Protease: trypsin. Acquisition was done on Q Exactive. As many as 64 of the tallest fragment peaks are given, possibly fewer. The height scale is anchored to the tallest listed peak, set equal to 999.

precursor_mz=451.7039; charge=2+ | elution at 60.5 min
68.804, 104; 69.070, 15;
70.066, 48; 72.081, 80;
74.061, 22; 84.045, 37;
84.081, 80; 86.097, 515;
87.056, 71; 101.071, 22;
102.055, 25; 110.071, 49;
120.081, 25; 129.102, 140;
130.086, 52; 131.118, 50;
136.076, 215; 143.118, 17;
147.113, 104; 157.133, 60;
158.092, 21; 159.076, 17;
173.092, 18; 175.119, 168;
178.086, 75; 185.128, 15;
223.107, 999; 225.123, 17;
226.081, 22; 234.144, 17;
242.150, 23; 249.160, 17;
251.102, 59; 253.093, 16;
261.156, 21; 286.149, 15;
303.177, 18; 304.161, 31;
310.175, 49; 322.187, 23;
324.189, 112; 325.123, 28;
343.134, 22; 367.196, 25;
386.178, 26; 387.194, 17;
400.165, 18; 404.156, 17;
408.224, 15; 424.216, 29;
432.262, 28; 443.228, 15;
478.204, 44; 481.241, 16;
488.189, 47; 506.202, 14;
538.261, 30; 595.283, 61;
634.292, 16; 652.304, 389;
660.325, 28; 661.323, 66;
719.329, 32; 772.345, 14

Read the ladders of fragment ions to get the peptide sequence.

The precursor sits at m/z 451.7039 with charge 2+, so the neutral mass is 901.393 Da.

In the y series, reading runs from the C-terminus and begins at water plus a proton (19.018):
y1 147.113: +128.095 = K
y2 310.175: +163.062 = Y
y3 367.196: +57.021 = G
y4 424.216: +57.020 = G
y5 481.241: +57.025 = G
y6 538.261: +57.020 = G
y7 595.283: +57.022 = G
y8 652.304: +57.021 = G
The gap from the last y ion to the whole peptide (MH+) is 250.10, which corresponds to a gap that may be S + Y (this step gives no order)

Result: <gap 250.10>GGGGGGYK, incomplete where a mass is shown.

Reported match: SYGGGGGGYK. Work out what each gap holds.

- SY: calculated 250.095, observed 250.10
Peptide mass: 901.393 Da (calculated).

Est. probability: 0.99
Explained peaks:
147.11 y1
310.18 y2
367.20 y3
424.22 y4
481.24 y5
538.26 y6
595.28 y7
652.30 y8
251.10 b2
129.10 y1-H2O
130.09 y1-NH3
404.16 b5-H2O
223.11 a2
84.08 Imm-K-NH3
136.08 Imm-Y